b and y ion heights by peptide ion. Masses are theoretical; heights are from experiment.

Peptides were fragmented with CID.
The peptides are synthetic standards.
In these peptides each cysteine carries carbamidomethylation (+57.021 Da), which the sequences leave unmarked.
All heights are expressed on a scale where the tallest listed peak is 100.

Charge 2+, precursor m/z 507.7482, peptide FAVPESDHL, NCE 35
219.113 ... 32.69 [b2],
269.161 ... 0.38 [y2],
318.181 ... 28.03 [b3],
349.161 ... 9.08 [y6^2],
384.188 ... 0.29 [y3],
398.695 ... 17.11 [y7^2],
415.234 ... 0.38 [b4],
442.201 ... 1.86 [b8^2],
471.220 ... 0.93 [y4],
544.277 ... 0.32 [b5],
600.262 ... 0.89 [y5],
631.309 ... 0.19 [b6],
697.315 ... 100.00 [y6],
746.336 ... 0.15 [b7],
796.384 ... 11.91 [y7],
867.421 ... 0.77 [y8],
883.394 ... 0.24 [b8]

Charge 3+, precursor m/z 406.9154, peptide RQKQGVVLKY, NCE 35
182.081 ... 25.95 [y1],
207.135 ... 0.69 [b3^2],
212.134 ... 0.11 [y3^2],
271.164 ... 5.03 [b4^2],
285.167 ... 9.23 [b2],
299.675 ... 2.00 [b5^2],
310.176 ... 8.03 [y2],
311.202 ... 1.42 [y5^2],
349.209 ... 4.53 [b6^2],
398.743 ... 3.94 [b7^2],
413.262 ... 23.10 [b3],
423.260 ... 6.52 [y3],
455.285 ... 23.47 [b8^2],
467.790 ... 0.72 [y8^2],
519.333 ... 100.00 [b9^2],
522.329 ... 18.43 [y4],
531.819 ... 0.56 [y9^2],
541.320 ... 3.50 [b4],
598.342 ... 1.00 [b5],
621.397 ... 3.34 [y5],
678.419 ... 10.79 [y6],
697.410 ... 2.49 [b6],
796.479 ... 5.77 [b7],
806.477 ... 0.28 [y7],
909.563 ... 7.91 [b8],
934.572 ... 0.08 [y8]

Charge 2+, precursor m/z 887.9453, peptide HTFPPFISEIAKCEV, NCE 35
386.182 ... 14.88 [b3],
407.159 ... 14.50 [y3],
424.713 ... 3.10 [y7^2],
464.240 ... 2.02 [b8^2],
468.229 ... 6.57 [y8^2],
483.235 ... 3.57 [b4],
535.254 ... 18.23 [y4],
580.288 ... 10.10 [b5],
585.303 ... 7.52 [b10^2],
598.305 ... 3.88 [y10^2],
606.292 ... 23.24 [y5],
620.822 ... 7.48 [b11^2],
695.358 ... 53.56 [y12^2],
719.376 ... 21.22 [y6],
727.356 ... 12.48 [b6],
764.884 ... 29.15 [b13^2],
768.892 ... 22.60 [y13^2],
819.416 ... 12.59 [y14^2],
829.406 ... 71.58 [b14^2],
840.440 ... 24.49 [b7],
848.418 ... 20.62 [y7],
927.472 ... 6.15 [b8],
935.450 ... 27.93 [y8],
1048.534 ... 6.73 [y9],
1056.515 ... 14.56 [b9],
1169.599 ... 25.07 [b10],
1195.603 ... 3.59 [y10],
1240.636 ... 29.86 [b11],
1292.656 ... 12.05 [y11],
1368.731 ... 31.05 [b12],
1389.708 ... 100.00 [y12],
1528.762 ... 1.14 [b13],
1536.777 ... 34.30 [y13],
1637.824 ... 7.32 [y14]

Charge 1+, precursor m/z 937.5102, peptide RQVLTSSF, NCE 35
285.167 ... 10.82 [b2],
384.235 ... 11.75 [b3],
441.198 ... 1.81 [y4],
497.319 ... 33.62 [b4],
554.282 ... 27.08 [y5],
598.367 ... 17.93 [b5],
653.350 ... 1.25 [y6],
685.399 ... 42.14 [b6],
772.431 ... 100.00 [b7],
781.409 ... 9.69 [y7]

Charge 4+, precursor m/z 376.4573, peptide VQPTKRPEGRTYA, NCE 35
228.134 ... 7.24 [b2],
253.118 ... 0.35 [y2],
255.637 ... 0.02 [y4^2],
269.833 ... 0.05 [b7^3],
277.668 ... 0.04 [b5^2],
284.148 ... 0.11 [y5^2],
312.847 ... 0.13 [b8^3],
317.167 ... 0.05 [y8^3],
325.187 ... 0.06 [b3],
331.854 ... 0.54 [b9^3],
348.669 ... 0.08 [y6^2],
354.166 ... 3.29 [y3],
355.719 ... 0.55 [b6^2],
359.865 ... 0.69 [y9^3],
383.888 ... 0.17 [b10^3],
393.547 ... 0.59 [y10^3],
397.196 ... 1.09 [y7^2],
404.245 ... 0.18 [b7^2],
417.570 ... 2.28 [b11^3],
425.898 ... 100.00 [y11^3],
426.235 ... 100.00 [b4],
468.585 ... 8.40 [y12^3],
468.767 ... 8.40 [b8^2],
471.925 ... 22.29 [b12^3],
475.246 ... 1.63 [y8^2],
497.277 ... 0.05 [b9^2],
510.267 ... 0.04 [y4],
539.294 ... 3.48 [y9^2],
554.330 ... 0.10 [b5],
567.289 ... 0.46 [y5],
589.817 ... 3.53 [y10^2],
625.852 ... 0.04 [b11^2],
638.344 ... 0.27 [y11^2],
696.331 ... 0.05 [y6],
710.431 ... 0.02 [b6],
793.384 ... 0.30 [y7]

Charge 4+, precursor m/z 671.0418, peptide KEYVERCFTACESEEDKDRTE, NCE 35
203.108 ... 0.01 [y3^2],
211.108 ... 0.06 [b3^2],
216.782 ... 0.11 [y5^3],
249.108 ... 0.56 [y2],
255.124 ... 0.17 [y6^3],
258.145 ... 0.77 [b2],
260.622 ... 0.16 [y4^2],
260.642 ... 0.16 [b4^2],
269.145 ... 0.13 [b6^3],
298.138 ... 0.08 [y7^3],
324.669 ... 4.90 [y5^2],
325.163 ... 4.90 [b5^2],
341.153 ... 0.10 [y8^3],
370.163 ... 0.14 [y9^3],
371.511 ... 0.16 [b8^3],
382.183 ... 5.10 [y6^2],
403.214 ... 0.96 [b6^2],
405.194 ... 4.86 [b9^3],
405.209 ... 4.86 [y3],
413.177 ... 0.12 [y10^3],
421.208 ... 0.56 [b3],
428.873 ... 0.43 [b10^3],
446.704 ... 1.98 [y7^2],
466.521 ... 0.44 [y11^3],
482.216 ... 0.14 [b11^3],
483.229 ... 0.54 [b7^2],
490.200 ... 0.28 [y12^3],
511.225 ... 0.96 [y8^2],
520.236 ... 8.03 [y4],
520.277 ... 8.03 [b4],
523.883 ... 0.34 [y13^3],
525.231 ... 0.60 [b12^3],
554.241 ... 0.61 [b13^3],
554.741 ... 15.26 [y9^2],
556.763 ... 0.90 [b8^2],
597.255 ... 1.61 [b14^3],
607.287 ... 1.65 [b9^2],
619.263 ... 2.20 [y10^2],
626.249 ... 1.38 [y15^3],
642.806 ... 3.63 [b10^2],
648.331 ... 5.77 [y5],
649.319 ... 3.71 [b5],
678.283 ... 3.61 [y16^3],
678.612 ... 3.61 [b16^3],
699.278 ... 3.67 [y11^2],
721.297 ... 6.36 [y17^3],
721.310 ... 6.36 [b17^3],
722.821 ... 2.61 [b11^2],
734.796 ... 6.13 [y12^2],
754.320 ... 13.57 [y18^3],
763.358 ... 5.95 [y6],
785.320 ... 5.19 [y13^2],
787.342 ... 6.46 [b12^2],
805.420 ... 0.84 [b6],
808.674 ... 62.84 [y19^3],
830.858 ... 2.69 [b13^2],
845.369 ... 7.92 [b20^3],
851.688 ... 100.00 [y20^3],
858.854 ... 1.54 [y14^2],
892.401 ... 4.57 [y7],
895.380 ... 3.92 [b14^2],
938.870 ... 1.24 [y15^2],
959.901 ... 3.61 [b15^2],
965.451 ... 0.22 [b7],
1016.920 ... 0.42 [y16^2],
1017.414 ... 6.24 [b16^2],
1021.443 ... 1.72 [y8],
1081.442 ... 0.61 [y17^2],
1081.462 ... 0.61 [b17^2],
1108.475 ... 2.06 [y9],
1112.519 ... 0.38 [b8],
1130.976 ... 0.36 [y18^2],
1212.508 ... 0.12 [y19^2],
1213.567 ... 0.21 [b9],
1237.518 ... 0.52 [y10],
1267.550 ... 0.62 [b20^2],
1284.604 ... 0.33 [b10],
1397.549 ... 0.33 [y11],
1444.635 ... 0.02 [b11],
1468.586 ... 0.18 [y12],
1569.633 ... 0.08 [y13],
1573.677 ... 0.01 [b12]

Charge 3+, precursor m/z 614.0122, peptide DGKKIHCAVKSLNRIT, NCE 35
195.129 ... 0.47 [y3^2],
215.126 ... 0.98 [b4^2],
233.150 ... 0.73 [y2],
252.150 ... 0.90 [y4^2],
301.151 ... 4.19 [b3],
340.198 ... 0.85 [b6^2],
352.208 ... 1.47 [y6^2],
389.251 ... 3.50 [y3],
416.256 ... 18.01 [y7^2],
420.213 ... 3.34 [b7^2],
429.246 ... 9.06 [b4],
455.732 ... 19.79 [b8^2],
465.790 ... 5.09 [y8^2],
501.309 ... 10.13 [y9^2],
503.294 ... 17.56 [y4],
505.266 ... 40.05 [b9^2],
542.330 ... 12.62 [b5],
581.324 ... 66.66 [y10^2],
616.378 ... 2.05 [y5],
649.854 ... 50.90 [y11^2],
669.372 ... 9.58 [b12^2],
679.389 ... 8.29 [b6],
703.410 ... 84.31 [y6],
706.396 ... 76.30 [y12^2],
726.393 ... 5.27 [b13^2],
770.443 ... 100.00 [y13^2],
831.505 ... 36.05 [y7],
839.419 ... 5.42 [b7],
860.986 ... 5.92 [b15^2],
910.456 ... 4.12 [b8],
930.573 ... 9.54 [y8],
1001.610 ... 5.63 [y9],
1009.525 ... 18.14 [b9],
1137.620 ... 0.41 [b10],
1161.641 ... 2.11 [y10]

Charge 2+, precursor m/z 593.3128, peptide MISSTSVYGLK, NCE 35
245.132 ... 18.75 [b2],
260.197 ... 0.39 [y2],
317.218 ... 2.56 [y3],
332.164 ... 4.21 [b3],
384.219 ... 0.19 [y7^2],
419.196 ... 1.35 [b4],
427.735 ... 0.10 [y8^2],
471.251 ... 1.77 [y9^2],
480.282 ... 3.49 [y4],
520.244 ... 2.06 [b5],
527.793 ... 1.92 [y10^2],
579.350 ... 2.13 [y5],
607.276 ... 0.53 [b6],
666.382 ... 9.14 [y6],
706.344 ... 0.92 [b7],
767.430 ... 6.10 [y7],
854.462 ... 8.89 [y8],
869.407 ... 0.80 [b8],
926.429 ... 0.34 [b9],
941.494 ... 100.00 [y9],
1039.513 ... 2.44 [b10],
1054.578 ... 4.49 [y10]

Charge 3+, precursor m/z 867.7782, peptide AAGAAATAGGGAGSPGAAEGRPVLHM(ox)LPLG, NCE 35
271.140 ... 0.88 [b4],
286.176 ... 0.71 [y3],
342.177 ... 3.01 [b5],
342.181 ... 3.01 [y6^2],
399.260 ... 0.80 [y4],
413.214 ... 3.74 [b6],
448.257 ... 0.01 [y8^2],
514.262 ... 2.97 [b7],
546.296 ... 0.52 [y5],
585.299 ... 6.05 [b8],
603.345 ... 1.31 [y11^2],
642.321 ... 2.56 [b9],
683.354 ... 2.51 [y6],
699.342 ... 2.53 [b10],
703.385 ... 1.01 [y13^2],
756.363 ... 2.03 [b11],
767.414 ... 2.85 [y15^2],
796.439 ... 1.79 [y7],
805.388 ... 1.05 [b21^2],
815.940 ... 16.54 [y16^2],
827.401 ... 7.67 [b12],
859.456 ... 6.65 [y17^2],
884.422 ... 1.68 [b13],
887.967 ... 30.81 [y18^2],
895.507 ... 0.13 [y8],
903.448 ... 0.30 [b23^2],
923.486 ... 11.60 [y19^2],
951.996 ... 18.46 [y20^2],
971.454 ... 4.37 [b14],
980.507 ... 30.22 [y21^2],
992.560 ... 1.00 [y9],
1009.018 ... 100.00 [y22^2],
1028.520 ... 0.59 [b25^2],
1044.536 ... 36.94 [y23^2],
1068.507 ... 0.39 [b15],
1095.060 ... 41.55 [y24^2],
1102.037 ... 0.33 [b26^2],
1125.528 ... 0.25 [b16],
1148.661 ... 0.27 [y10],
1158.579 ... 2.53 [b27^2],
1166.097 ... 10.41 [y26^2],
1196.565 ... 0.35 [b17],
1205.682 ... 0.48 [y11],
1207.106 ... 0.42 [b28^2],
1230.127 ... 0.36 [y28^2],
1263.648 ... 0.04 [b29^2],
1267.603 ... 0.17 [b18],
1334.725 ... 0.39 [y12],
1396.645 ... 0.21 [b19],
1405.762 ... 0.14 [y13],
1476.799 ... 0.07 [y14],
1630.873 ... 0.11 [y16]

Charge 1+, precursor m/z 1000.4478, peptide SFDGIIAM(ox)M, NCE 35
297.094 ... 9.75 [y2],
350.135 ... 2.01 [b3],
368.131 ... 14.11 [y3],
407.156 ... 1.53 [b4],
481.215 ... 43.97 [y4],
520.240 ... 20.63 [b5],
594.299 ... 4.50 [y5],
633.324 ... 40.01 [b6],
651.320 ... 13.96 [y6],
704.361 ... 51.95 [b7],
766.347 ... 14.45 [y7],
851.397 ... 100.00 [b8]